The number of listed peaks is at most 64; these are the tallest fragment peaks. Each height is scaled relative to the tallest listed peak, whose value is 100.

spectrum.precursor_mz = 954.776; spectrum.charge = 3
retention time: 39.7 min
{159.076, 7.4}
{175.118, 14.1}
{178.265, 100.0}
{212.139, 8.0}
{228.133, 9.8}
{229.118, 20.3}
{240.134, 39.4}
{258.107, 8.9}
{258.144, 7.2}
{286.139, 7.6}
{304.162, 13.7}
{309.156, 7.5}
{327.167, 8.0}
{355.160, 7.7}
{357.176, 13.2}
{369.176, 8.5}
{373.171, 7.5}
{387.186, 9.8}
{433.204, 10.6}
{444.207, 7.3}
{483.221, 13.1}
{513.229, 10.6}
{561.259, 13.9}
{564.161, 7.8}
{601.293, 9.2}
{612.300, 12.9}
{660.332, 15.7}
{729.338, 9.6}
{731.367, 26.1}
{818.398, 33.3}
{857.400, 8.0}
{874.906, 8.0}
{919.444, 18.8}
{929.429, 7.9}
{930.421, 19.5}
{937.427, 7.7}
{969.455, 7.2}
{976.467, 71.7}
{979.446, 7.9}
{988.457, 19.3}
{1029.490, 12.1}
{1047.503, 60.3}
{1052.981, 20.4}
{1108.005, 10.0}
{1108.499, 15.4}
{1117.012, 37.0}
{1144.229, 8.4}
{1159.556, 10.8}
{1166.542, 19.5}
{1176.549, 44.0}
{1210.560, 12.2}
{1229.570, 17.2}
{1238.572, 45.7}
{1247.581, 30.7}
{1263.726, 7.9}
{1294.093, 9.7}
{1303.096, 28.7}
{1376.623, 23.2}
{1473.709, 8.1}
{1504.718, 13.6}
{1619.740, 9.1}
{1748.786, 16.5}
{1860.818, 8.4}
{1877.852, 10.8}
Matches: {"GTVEGSVQEVQEDKEAEAGTSAVQEER": 0.99}
Modifications: none | Molecular formula: C115H188N34O51 | Calculated monoisotopic mass: 2861.3163 Da | Bonds covered: 24 of 26 | Source protein: PHD finger protein 24 (PHF24, A0A096P197) | Residues the ladder does not order: G1-T2, V10-Q11
Annotated peaks:
159.076: b2
175.118: y1
228.133: int VQ
229.118: int VE
240.134: b3-18
258.107: int QE
258.144: b3
286.139: int VEG
304.162: y2
355.160: int EDK-18
357.176: int VQE
369.176: b4-18
373.171: int EDK
387.186: b4
433.204: y3
444.207: b5
513.229: b6-18
561.259: y4
612.300: b7-18
660.332: y5
731.367: y6
818.398: y7
874.906: y16^2
919.444: y8
930.421: y17-17^2
969.455: b10-17
976.467: y9
979.446: y18-18^2
988.457: y18^2
1029.490: y10-18
1047.503: y10
1052.981: y19^2
1108.005: y20-18^2
1108.499: y20-17^2
1117.012: y20^2
1166.542: y21^2
1176.549: y11
1229.570: y12-18
1238.572: y23^2
1247.581: y12
1294.093: y24-18^2
1303.096: y24^2
1376.623: y13
1504.718: y14
1619.740: y15
1748.786: y16

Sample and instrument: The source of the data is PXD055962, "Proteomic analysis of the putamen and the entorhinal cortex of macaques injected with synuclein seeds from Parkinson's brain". Cleaved with trypsin. MS instrument: Orbitrap Fusion Lumos | fragmentation: HCD.